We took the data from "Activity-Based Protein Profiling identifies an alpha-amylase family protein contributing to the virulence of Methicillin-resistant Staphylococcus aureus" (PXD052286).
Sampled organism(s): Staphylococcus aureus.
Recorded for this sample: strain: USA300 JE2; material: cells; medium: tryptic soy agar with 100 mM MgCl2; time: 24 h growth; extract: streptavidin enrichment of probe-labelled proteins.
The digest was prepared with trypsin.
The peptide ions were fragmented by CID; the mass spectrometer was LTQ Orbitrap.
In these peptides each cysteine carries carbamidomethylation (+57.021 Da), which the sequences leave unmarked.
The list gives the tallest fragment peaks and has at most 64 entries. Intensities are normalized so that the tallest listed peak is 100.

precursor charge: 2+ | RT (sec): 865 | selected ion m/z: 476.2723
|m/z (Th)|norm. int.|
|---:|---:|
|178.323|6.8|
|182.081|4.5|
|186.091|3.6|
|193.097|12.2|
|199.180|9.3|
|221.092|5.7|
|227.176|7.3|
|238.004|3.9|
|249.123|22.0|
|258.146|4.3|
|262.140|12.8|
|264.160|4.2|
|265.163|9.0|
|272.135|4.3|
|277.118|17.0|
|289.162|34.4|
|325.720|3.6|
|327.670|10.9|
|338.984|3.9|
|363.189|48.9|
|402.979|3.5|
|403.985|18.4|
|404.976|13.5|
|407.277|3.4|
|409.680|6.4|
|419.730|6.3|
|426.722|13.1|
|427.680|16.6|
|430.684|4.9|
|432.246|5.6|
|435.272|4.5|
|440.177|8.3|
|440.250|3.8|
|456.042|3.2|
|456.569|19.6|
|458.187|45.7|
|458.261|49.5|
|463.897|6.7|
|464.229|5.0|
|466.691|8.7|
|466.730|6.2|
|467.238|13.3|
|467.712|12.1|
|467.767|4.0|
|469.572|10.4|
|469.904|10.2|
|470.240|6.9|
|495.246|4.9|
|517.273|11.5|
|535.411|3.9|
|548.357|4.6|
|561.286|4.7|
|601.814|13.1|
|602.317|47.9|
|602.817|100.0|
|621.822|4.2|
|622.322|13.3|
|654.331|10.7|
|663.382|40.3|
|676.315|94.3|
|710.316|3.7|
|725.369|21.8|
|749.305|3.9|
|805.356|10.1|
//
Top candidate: LIAHLDNR - 0.99
Mods: none; Chemical formula: C41H70N14O12; Backbone bonds with an ion: 6 of 7; Precursor neutral mass: 950.530 Da
Marked peaks:
363.189 y6++
663.382 b6
289.162 y2
725.369 y6
517.273 y4
327.670 y5++
654.331 y5
199.180 a2
227.176 b2
419.730 y7++
548.357 b5
435.272 b4
272.135 y2-NH3
407.277 a4